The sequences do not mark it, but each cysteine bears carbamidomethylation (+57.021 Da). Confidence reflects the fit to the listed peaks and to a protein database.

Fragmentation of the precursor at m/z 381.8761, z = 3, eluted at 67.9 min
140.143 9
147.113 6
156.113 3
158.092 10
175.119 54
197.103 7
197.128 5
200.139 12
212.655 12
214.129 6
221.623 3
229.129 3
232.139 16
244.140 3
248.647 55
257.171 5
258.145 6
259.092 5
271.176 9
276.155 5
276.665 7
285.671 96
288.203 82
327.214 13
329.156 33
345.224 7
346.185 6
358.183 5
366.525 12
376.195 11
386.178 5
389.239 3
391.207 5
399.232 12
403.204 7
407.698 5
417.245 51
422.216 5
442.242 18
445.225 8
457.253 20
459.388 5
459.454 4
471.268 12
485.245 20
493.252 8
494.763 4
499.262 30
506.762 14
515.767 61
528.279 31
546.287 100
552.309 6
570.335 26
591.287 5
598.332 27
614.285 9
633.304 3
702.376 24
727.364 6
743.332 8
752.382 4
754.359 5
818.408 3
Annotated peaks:
175.119	y1 +R
288.203	y2 +I
417.245	y3 +E
546.287	y4 +E
702.376	y6 +GV
515.767	y9++ +GRN[Deamidated]
327.214	b3 +LGR
442.242	b4 +N[Deamidated]
221.623	b4++
499.262	b5 +G
598.332	b6 +V
158.092	y1-NH3
271.176	y2-NH3
399.232	y3-H2O
528.279	y4-H2O
506.762	y9-H2O++
471.268	a5
570.335	a6
214.129	int GR
259.092	int EE
329.156	int GRN[Deamidated]
386.178	int GRN[Deamidated]G
Sequence: LGRN[Deamidated]GVEEIR [99%]
Molecular formula: C47H82N16O17; Error: +1.8 ppm; Intensity explained: 59%; Source protein: Rho-associated protein kinase 2 (ROCK2, O75116); Protein positions: 340-349; Organism: Homo sapiens; Neutral mass: 1142.606 Da; Order not fixed by the main ion series: G2-R3

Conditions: The specimen is from Homo sapiens. The sample: strain: U2OS; material: whole cell lysate; method: SILAC (light vs heavy arginine), Q Exactive Top10 DDA. The proteins were cleaved with trypsin. Fragmented using HCD.